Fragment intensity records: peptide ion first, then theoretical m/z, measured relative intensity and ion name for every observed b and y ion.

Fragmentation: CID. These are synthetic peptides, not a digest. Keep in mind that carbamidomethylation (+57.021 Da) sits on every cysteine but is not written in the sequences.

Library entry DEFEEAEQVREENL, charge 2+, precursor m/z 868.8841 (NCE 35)
x:245.077 intensity:1 id:b2+
x:246.145 intensity:1 id:y2+
x:375.187 intensity:2 id:y3+
x:392.145 intensity:3 id:b3+
x:504.230 intensity:5 id:y4+
x:521.188 intensity:5 id:b4+
x:617.273 intensity:3 id:b10++
x:650.230 intensity:10 id:b5+
x:660.331 intensity:96 id:y5+
x:673.315 intensity:4 id:y11++
x:681.794 intensity:10 id:b11++
x:721.268 intensity:16 id:b6+
x:746.315 intensity:100 id:b12++
x:759.400 intensity:29 id:y6+
x:803.337 intensity:73 id:b13++
x:811.371 intensity:5 id:y13++
x:850.310 intensity:27 id:b7+
x:887.458 intensity:20 id:y7+
x:978.369 intensity:19 id:b8+
x:1016.501 intensity:16 id:y8+
x:1077.437 intensity:84 id:b9+
x:1087.538 intensity:14 id:y9+
x:1216.580 intensity:9 id:y10+
x:1233.538 intensity:28 id:b10+
x:1345.623 intensity:5 id:y11+
x:1362.581 intensity:9 id:b11+
x:1491.623 intensity:37 id:b12+
x:1492.691 intensity:27 id:y12+

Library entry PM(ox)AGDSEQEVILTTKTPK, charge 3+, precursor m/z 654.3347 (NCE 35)
x:244.166 intensity:6 id:y2+
x:245.095 intensity:8 id:b2+
x:316.133 intensity:3 id:b3+
x:345.213 intensity:18 id:y3+
x:373.154 intensity:1 id:b4+
x:394.747 intensity:4 id:y7++
x:451.289 intensity:5 id:y8++
x:473.308 intensity:3 id:y4+
x:488.181 intensity:15 id:b5+
x:500.824 intensity:6 id:y9++
x:565.345 intensity:1 id:y10++
x:574.356 intensity:11 id:y5+
x:575.213 intensity:5 id:b6+
x:629.374 intensity:5 id:y11++
x:675.404 intensity:34 id:y6+
x:704.256 intensity:11 id:b7+
x:737.412 intensity:22 id:y13++
x:788.488 intensity:41 id:y7+
x:794.925 intensity:5 id:y14++
x:808.895 intensity:2 id:b15++
x:823.436 intensity:24 id:y15++
x:832.314 intensity:11 id:b8+
x:859.419 intensity:100 id:b16++
x:901.572 intensity:33 id:y8+
x:907.946 intensity:2 id:b17++
x:932.472 intensity:21 id:y17++
x:961.357 intensity:34 id:b9+
x:1000.640 intensity:8 id:y9+
x:1060.425 intensity:25 id:b10+
x:1129.683 intensity:3 id:y10+
x:1173.509 intensity:11 id:b11+
x:1286.593 intensity:4 id:b12+
x:1387.641 intensity:1 id:b13+
x:1473.816 intensity:1 id:y13+
x:1488.689 intensity:2 id:b14+

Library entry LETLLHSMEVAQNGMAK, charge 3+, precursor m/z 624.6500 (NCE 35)
x:218.150 intensity:2 id:y2+
x:243.134 intensity:9 id:b2+
x:324.660 intensity:1 id:y6++
x:344.182 intensity:1 id:b3+
x:349.190 intensity:1 id:y3+
x:360.179 intensity:6 id:y7++
x:406.212 intensity:5 id:y4+
x:409.713 intensity:8 id:y8++
x:463.244 intensity:3 id:b8++
x:474.234 intensity:2 id:y9++
x:520.255 intensity:18 id:y5+
x:527.766 intensity:16 id:b9++
x:570.350 intensity:1 id:b5+
x:577.300 intensity:29 id:b10++
x:583.271 intensity:2 id:y11++
x:612.818 intensity:45 id:b11++
x:648.313 intensity:37 id:y6+
x:651.800 intensity:5 id:y12++
x:676.848 intensity:9 id:b12++
x:707.409 intensity:2 id:b6+
x:708.342 intensity:9 id:y13++
x:719.350 intensity:37 id:y7+
x:733.869 intensity:7 id:b13++
x:762.380 intensity:3 id:b14++
x:764.884 intensity:6 id:y14++
x:794.441 intensity:1 id:b7+
x:815.408 intensity:100 id:y15++
x:818.419 intensity:15 id:y8+
x:827.900 intensity:6 id:b15++
x:863.419 intensity:9 id:b16++
x:879.929 intensity:7 id:y16++
x:925.481 intensity:4 id:b8+
x:947.461 intensity:7 id:y9+
x:1054.524 intensity:13 id:b9+
x:1153.592 intensity:5 id:b10+
x:1224.629 intensity:2 id:b11+

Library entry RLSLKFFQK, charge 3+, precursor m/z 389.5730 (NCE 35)
x:147.113 intensity:13 id:y1+
x:270.192 intensity:5 id:b2+
x:275.171 intensity:5 id:y2+
x:285.158 intensity:33 id:y4++
x:299.705 intensity:4 id:b5++
x:349.205 intensity:14 id:y5++
x:357.224 intensity:18 id:b3+
x:373.240 intensity:32 id:b6++
x:405.747 intensity:2 id:y6++
x:422.240 intensity:39 id:y3+
x:446.774 intensity:12 id:b7++
x:470.309 intensity:100 id:b4+
x:505.805 intensity:1 id:y8++
x:510.803 intensity:17 id:b8++
x:569.308 intensity:93 id:y4+
x:598.404 intensity:35 id:b5+
x:697.403 intensity:5 id:y5+
x:745.472 intensity:3 id:b6+
x:892.540 intensity:1 id:b7+

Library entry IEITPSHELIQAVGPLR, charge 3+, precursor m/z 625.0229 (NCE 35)
x:243.134 intensity:14 id:b2+
x:271.176 intensity:1 id:y5++
x:356.218 intensity:4 id:b3+
x:370.724 intensity:5 id:y7++
x:385.256 intensity:21 id:y3+
x:427.266 intensity:3 id:y8++
x:442.277 intensity:100 id:y4+
x:454.230 intensity:1 id:b8++
x:457.266 intensity:5 id:b4+
x:510.772 intensity:6 id:b9++
x:541.346 intensity:43 id:y5+
x:554.318 intensity:2 id:b5+
x:567.314 intensity:11 id:b10++
x:612.383 intensity:31 id:y6+
x:631.343 intensity:7 id:b11++
x:660.375 intensity:17 id:y12++
x:666.862 intensity:94 id:b12++
x:708.902 intensity:16 id:y13++
x:716.396 intensity:75 id:b13++
x:740.441 intensity:20 id:y7+
x:744.906 intensity:32 id:b14++
x:759.425 intensity:32 id:y14++
x:778.409 intensity:2 id:b7+
x:815.967 intensity:87 id:y15++
x:849.975 intensity:1 id:b16++
x:853.525 intensity:3 id:y8+
x:880.489 intensity:8 id:y16++
x:907.452 intensity:3 id:b8+
x:1020.536 intensity:10 id:b9+
x:1133.620 intensity:11 id:b10+

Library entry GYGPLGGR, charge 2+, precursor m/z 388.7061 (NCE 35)
x:175.119 intensity:1 id:y1+
x:221.092 intensity:35 id:b2+
x:232.140 intensity:3 id:y2+
x:250.153 intensity:19 id:y5++
x:278.114 intensity:51 id:b3+
x:289.162 intensity:16 id:y3+
x:360.195 intensity:3 id:y7++
x:402.246 intensity:4 id:y4+
x:488.250 intensity:11 id:b5+
x:499.299 intensity:21 id:y5+
x:545.272 intensity:2 id:b6+
x:556.320 intensity:100 id:y6+

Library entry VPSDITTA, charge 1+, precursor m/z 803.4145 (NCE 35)
x:284.160 intensity:2 id:b3+
x:292.150 intensity:3 id:y3+
x:399.187 intensity:35 id:b4+
x:405.234 intensity:2 id:y4+
x:512.271 intensity:100 id:b5+
x:607.293 intensity:1 id:y6+
x:613.319 intensity:64 id:b6+
x:704.346 intensity:28 id:y7+
x:714.367 intensity:36 id:b7+